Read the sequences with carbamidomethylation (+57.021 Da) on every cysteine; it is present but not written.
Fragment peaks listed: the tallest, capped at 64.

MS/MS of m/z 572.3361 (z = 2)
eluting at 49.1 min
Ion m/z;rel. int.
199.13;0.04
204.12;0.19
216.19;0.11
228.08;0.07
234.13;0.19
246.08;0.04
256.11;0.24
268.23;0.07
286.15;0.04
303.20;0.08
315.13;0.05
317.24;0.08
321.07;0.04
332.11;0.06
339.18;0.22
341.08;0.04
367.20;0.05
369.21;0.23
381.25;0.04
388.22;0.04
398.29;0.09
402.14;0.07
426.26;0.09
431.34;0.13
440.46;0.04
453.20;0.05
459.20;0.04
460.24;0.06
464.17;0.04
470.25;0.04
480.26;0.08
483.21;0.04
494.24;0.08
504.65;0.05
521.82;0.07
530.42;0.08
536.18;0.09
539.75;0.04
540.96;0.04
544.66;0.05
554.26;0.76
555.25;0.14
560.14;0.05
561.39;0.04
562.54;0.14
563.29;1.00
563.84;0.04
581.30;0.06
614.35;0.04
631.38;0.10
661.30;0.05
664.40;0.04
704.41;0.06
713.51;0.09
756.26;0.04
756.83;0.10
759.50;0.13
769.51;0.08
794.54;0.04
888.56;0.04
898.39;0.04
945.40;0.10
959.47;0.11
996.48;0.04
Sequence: LATVQTVVQGK (99%)
Mass error: -7.2 ppm
Protein match: aspartate--tRNA ligase (AB1Y20_013434, A0AB34II90)
Protein's organism: Prymnesium parvum
Neutral mass: 1142.658 Da
Interpreted peaks:
563.29,prec-H2O(2+)
204.12,y2
759.50,y7
431.34,y4
959.47,y9
631.38,y6
713.51,b7
530.42,y5
268.23,b3-H2O
332.11,y3
367.20,b4-H2O
794.54,b8-H2O
286.15,b3

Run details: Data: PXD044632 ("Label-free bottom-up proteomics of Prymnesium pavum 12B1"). Derived from Prymnesium parvum. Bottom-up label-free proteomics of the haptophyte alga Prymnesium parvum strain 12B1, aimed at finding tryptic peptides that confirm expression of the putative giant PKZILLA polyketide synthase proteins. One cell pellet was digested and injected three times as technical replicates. Sample conditions: strain: 12B1; material: lyophilized cell pellet; extract: tryptic peptides (urea/SDS lysate). The peptides result from digestion with trypsin. The measurements used Orbitrap Fusion as the mass spectrometer and CID for fragmentation. Fragment masses are of low resolution, good to about 0.5 m/z.